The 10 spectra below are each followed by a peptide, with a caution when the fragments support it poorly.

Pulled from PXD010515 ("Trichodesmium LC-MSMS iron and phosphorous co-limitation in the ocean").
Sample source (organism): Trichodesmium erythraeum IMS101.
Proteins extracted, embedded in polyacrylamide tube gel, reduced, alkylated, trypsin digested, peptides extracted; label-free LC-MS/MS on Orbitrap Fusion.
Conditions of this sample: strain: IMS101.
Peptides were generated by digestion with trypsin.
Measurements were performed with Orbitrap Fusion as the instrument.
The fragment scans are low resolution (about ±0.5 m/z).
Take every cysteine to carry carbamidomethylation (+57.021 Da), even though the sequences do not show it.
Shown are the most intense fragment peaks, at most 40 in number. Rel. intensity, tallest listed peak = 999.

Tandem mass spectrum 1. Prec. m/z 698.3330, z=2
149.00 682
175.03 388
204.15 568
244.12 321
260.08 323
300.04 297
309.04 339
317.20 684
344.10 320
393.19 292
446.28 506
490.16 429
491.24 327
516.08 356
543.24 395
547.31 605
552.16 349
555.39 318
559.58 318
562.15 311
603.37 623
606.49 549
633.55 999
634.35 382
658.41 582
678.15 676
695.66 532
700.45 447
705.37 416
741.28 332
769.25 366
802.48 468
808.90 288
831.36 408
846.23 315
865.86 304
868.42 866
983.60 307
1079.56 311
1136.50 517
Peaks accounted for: {"y2 +GK": 204.15, "y3 +I": 317.20, "y4 +E": 446.28, "y5 +T": 547.31, "y6 +S": 634.35, "y7 +A": 705.37, "y8 +Y": 868.42, "y10 +PN": 1079.56, "y11 +G": 1136.50, "b2 +MQ": 260.08, "b3-17": 300.04, "b8-18": 831.36}
Best match: MQGPNYASTEIGK
Estimated probability: 99%
Alternatives: none in contention
Mods: none
Formula: C59H94N16O21S
Backbone bonds with an ion: 9 of 12
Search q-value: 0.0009
Measured neutral mass: 1394.651 Da
Cleavage: one end was not made by the enzyme

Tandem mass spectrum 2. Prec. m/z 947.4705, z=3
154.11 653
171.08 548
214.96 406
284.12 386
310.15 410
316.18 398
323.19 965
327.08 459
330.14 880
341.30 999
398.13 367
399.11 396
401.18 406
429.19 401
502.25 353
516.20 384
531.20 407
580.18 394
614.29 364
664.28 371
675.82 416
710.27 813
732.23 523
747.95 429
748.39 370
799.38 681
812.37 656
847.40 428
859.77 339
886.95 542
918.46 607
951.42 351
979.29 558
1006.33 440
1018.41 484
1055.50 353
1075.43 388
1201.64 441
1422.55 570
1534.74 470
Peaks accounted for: {"y4": 531.20, "y7 +YHS": 918.46, "y12": 1534.74, "y17(2+)": 1055.50, "b2 +IT": 214.96, "b3 +D": 330.14, "b4 +V": 429.19, "b9": 1006.33, "b13(2+)": 710.27}
Best match: ITDVFGPEFVTVICLDDYHSLDRK with an M+1 precursor
Estimated probability: 90%
Alternatives: none in contention
Mods: only the fixed ones
Formula: C128H195N31O40S
Backbone bonds with an ion: 9 of 23
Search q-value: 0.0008
Measured neutral mass: 2839.390 Da (M+1 peak)

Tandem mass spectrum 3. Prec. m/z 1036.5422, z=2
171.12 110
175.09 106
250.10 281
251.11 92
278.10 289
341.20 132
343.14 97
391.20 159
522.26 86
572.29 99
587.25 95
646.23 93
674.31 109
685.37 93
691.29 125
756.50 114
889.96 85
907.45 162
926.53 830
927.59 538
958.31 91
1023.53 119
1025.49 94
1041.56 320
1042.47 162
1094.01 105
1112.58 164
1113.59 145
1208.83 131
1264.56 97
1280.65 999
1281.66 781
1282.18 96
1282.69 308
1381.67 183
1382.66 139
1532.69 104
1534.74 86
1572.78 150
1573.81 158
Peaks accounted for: {"y1 +R": 175.09, "y5": 572.29, "y6 +I": 685.37, "y7 +A": 756.50, "y9 +GI": 926.53, "y10 +N(+0.98)": 1041.56, "y11 +A": 1112.58, "y13 +PA": 1280.65, "y14 +T": 1381.67, "b2 +NY": 278.10, "b3 +I": 391.20, "b6 +DNA": 691.29, "y10-18": 1023.53, "b6-17": 674.31, "a2": 250.10, "y9 iso1": 927.59, "y10 iso1": 1042.47, "y11 iso1": 1113.59, "y13 iso1": 1281.66, "y14 iso1": 1382.66}
Best match: NYIDNATPAAN(+0.98)GIAIANLVR
Estimated probability: 98%
Alternatives: none in contention
Mods: deamidation on N11
Formula: C90H146N26O30
Backbone bonds with an ion: 11 of 19
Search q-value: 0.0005
Measured neutral mass: 2071.070 Da

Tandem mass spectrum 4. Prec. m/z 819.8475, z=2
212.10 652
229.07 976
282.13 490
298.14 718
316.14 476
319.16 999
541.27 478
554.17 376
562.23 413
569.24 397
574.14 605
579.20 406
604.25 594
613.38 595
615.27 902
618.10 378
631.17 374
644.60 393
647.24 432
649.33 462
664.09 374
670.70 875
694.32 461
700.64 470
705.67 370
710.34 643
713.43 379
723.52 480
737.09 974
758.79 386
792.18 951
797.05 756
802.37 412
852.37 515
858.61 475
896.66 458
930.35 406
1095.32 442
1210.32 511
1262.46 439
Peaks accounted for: {"y3 +N(+0.98)GK": 319.16, "y5 +FI": 579.20, "y6 +D": 694.32, "y11": 1095.32, "y12 +D": 1210.32, "b2 +NN": 229.07, "b3 +S": 316.14, "b3-18": 298.14}
Best match: NNSIDGGDGDDFIN(+0.98)GK
Estimated probability: 85%
Alternatives: none in contention
Mods: deamidation on N14
Formula: C66H99N19O30
Backbone bonds with an ion: 7 of 15
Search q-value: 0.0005
Measured neutral mass: 1637.680 Da

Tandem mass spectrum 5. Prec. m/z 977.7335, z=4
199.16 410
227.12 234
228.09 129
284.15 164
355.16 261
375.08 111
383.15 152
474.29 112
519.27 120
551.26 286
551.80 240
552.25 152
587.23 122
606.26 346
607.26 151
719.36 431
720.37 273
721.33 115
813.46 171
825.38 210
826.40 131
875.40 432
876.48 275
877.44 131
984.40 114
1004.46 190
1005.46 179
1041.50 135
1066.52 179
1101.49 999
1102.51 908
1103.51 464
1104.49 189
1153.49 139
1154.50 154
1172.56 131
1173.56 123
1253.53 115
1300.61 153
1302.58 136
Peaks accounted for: {"y5": 519.27, "y6 +S": 606.26, "y7 +I": 719.36, "y9 +GV": 875.40, "y10 +E": 1004.46, "y11 +P": 1101.49, "y11(2+)": 551.26, "y12 +A": 1172.56, "y14 +GA": 1300.61, "b2 +LI": 227.12, "y22-18(2+)": 1066.52, "b20-18(2+)": 984.40, "a2": 199.16, "y6 iso1": 607.26, "y9 iso1": 876.48}
Best match: LISDGDVSAAISCAFAGTNIHALMGIGAAPEGVISAAAMR + a sodium ion in place of a proton (+21.982 Da) (site open)
Estimated probability: 40%
Alternatives: none in contention
Measured neutral mass: 3906.905 Da

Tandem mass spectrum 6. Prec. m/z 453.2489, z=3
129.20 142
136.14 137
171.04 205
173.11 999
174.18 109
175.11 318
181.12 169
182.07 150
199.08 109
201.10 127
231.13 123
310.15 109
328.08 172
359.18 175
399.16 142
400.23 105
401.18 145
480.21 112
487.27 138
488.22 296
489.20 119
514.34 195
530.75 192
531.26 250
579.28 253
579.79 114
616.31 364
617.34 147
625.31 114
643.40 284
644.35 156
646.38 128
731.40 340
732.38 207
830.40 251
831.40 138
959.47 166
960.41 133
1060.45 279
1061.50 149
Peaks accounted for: {"y1 +R": 175.11, "y3 +IA": 359.18, "y4 +E": 488.22, "y5 +K": 616.31, "y6 +D": 731.40, "y7 +V": 830.40, "y8 +E": 959.47, "y8(2+)": 480.21, "y9 +T": 1060.45, "y9(2+)": 531.26, "y10(2+) +P": 579.28, "b2 +SI": 201.10, "b4 +PT": 399.16, "a2": 173.11, "y4 iso1": 489.20, "y5 iso1": 617.34, "y6 iso1": 732.38, "y7 iso1": 831.40, "y9 iso1": 1061.50}
Best match: SIPTEVDKEIAR
Estimated probability: 99%
Alternatives: none in contention
Mods: none
Formula: C58H100N16O21
Backbone bonds with an ion: 9 of 11
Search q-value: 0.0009
Measured neutral mass: 1356.725 Da
Cleavage: one end was not made by the enzyme

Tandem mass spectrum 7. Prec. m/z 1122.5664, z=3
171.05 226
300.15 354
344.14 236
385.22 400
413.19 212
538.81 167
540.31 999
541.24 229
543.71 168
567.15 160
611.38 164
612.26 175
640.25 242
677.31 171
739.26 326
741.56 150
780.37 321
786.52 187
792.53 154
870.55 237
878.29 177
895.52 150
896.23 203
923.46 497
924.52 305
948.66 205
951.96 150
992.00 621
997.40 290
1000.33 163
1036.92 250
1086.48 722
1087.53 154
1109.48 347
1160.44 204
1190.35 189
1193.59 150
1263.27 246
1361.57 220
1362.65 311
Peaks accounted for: {"y3 +STH": 344.14, "y5 +PV": 540.31, "y7 +QA": 739.26, "y10 +PSY": 1086.48, "y10(2+)": 543.71, "y13 +STS": 1361.57, "b2 +VA": 171.05, "b3 +E": 300.15, "b4 +I": 413.19, "b8": 923.46, "b12(2+)": 640.25, "a4": 385.22, "a8": 895.52, "y6 or a6": 611.38, "y5 iso1": 541.24, "b8 iso1": 924.52}
Best match: VAEIIIQRPGDSPIQQCVSTSPSYQAPVSTH
Estimated probability: 90%
Alternatives: none in contention
Mods: only the fixed ones
Formula: C145H233N41O49S
Backbone bonds with an ion: 10 of 30
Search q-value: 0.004
Measured neutral mass: 3364.677 Da
Cleavage: one end was not made by the enzyme

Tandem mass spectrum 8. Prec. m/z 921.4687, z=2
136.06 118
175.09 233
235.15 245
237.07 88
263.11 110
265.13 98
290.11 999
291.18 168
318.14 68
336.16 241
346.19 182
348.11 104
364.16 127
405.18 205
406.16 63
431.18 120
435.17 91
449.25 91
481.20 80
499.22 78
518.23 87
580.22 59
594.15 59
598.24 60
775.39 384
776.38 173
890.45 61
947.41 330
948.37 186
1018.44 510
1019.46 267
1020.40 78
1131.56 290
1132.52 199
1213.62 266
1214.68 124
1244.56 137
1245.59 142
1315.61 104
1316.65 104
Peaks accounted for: {"y1 +R": 175.09, "y2 +D": 290.11, "y3 +N(+0.98)": 405.18, "y4 +L": 518.23, "y7 +ASV": 775.39, "y8 +D": 890.45, "y9 +G": 947.41, "y10 +A": 1018.44, "y11 +L": 1131.56, "y12 +L": 1244.56, "y13 +A": 1315.61, "b2 +YV": 263.11, "b3 +T": 364.16, "b5 +YA": 598.24, "b3-18": 346.19, "b5-18": 580.22, "a2": 235.15, "a3": 336.16, "a4": 499.22, "y3 iso1": 406.16, "y7 iso1": 776.38, "y9 iso1": 948.37, "y10 iso1": 1019.46, "y11 iso1": 1132.52, "y13 iso1": 1316.65}
Best match: YVTYALLAGDASVLN(+0.98)DR
Estimated probability: 98%
Alternatives: none in contention
Mods: deamidation on N15
Formula: C82H128N20O28
Backbone bonds with an ion: 13 of 16
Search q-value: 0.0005
Measured neutral mass: 1840.923 Da

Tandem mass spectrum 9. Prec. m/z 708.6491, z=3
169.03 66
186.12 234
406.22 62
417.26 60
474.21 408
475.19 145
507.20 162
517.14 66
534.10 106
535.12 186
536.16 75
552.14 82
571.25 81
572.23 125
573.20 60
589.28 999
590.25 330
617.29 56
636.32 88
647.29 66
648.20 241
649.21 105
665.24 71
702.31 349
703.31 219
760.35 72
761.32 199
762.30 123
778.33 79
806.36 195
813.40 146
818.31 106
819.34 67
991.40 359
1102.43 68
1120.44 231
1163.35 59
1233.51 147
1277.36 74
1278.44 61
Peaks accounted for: {"y4": 417.26, "y5 +G": 474.21, "y6 +N(+0.98)": 589.28, "y7 +L": 702.31, "b2 +QG": 186.12, "b5 +NDH": 552.14, "b6 +L": 665.24, "b7 +L": 778.33, "y6-18": 571.25, "y6-17": 572.23, "y8-17": 813.40, "y13-18(2+)": 636.32, "b2-17": 169.03, "b5-18": 534.10, "b5-17": 535.12, "b6-18": 647.29, "b7-18": 760.35, "b7-17": 761.32, "b8-17": 818.31, "b6-17 or b13(2+)": 648.20, "y5 iso1": 475.19, "b5-17 iso1": 536.16, "y6-17 iso1": 573.20, "b7-17 iso1": 762.30, "b8-17 iso1": 819.34}
Best match: QGNDHLLGGDGDDQLN(+0.98)GGQGR
Estimated probability: 95%
Alternatives: none in contention
Mods: deamidation on N16
Formula: C83H130N30O36
Backbone bonds with an ion: 8 of 20
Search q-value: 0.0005
Measured neutral mass: 2122.925 Da

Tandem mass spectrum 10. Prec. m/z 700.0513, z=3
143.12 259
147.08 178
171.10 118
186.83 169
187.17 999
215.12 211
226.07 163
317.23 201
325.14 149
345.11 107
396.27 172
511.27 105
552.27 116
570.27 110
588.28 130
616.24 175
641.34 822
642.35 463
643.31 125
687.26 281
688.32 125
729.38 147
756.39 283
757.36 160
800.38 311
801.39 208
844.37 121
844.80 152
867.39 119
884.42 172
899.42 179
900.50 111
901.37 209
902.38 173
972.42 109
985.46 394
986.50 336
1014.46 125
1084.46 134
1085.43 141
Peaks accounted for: {"y1 +K": 147.08, "y3 +AV": 317.23, "y6 +PQV": 641.34, "y7 +D": 756.39, "y8 +Q": 884.42, "y9 +T": 985.46, "y10 +V": 1084.46, "b2 +TI": 215.12, "b9": 901.37, "b10 +L": 1014.46, "b14(2+)": 729.38, "y8-17": 867.39, "a2": 187.17, "y7 iso1": 757.36}
Best match: TIAN(+0.98)GKSEVLVTQDPQVAVK
Estimated probability: 90%
Alternatives: none in contention
Mods: deamidation on N4
Formula: C91H156N24O32
Backbone bonds with an ion: 9 of 19
Measured neutral mass: 2097.132 Da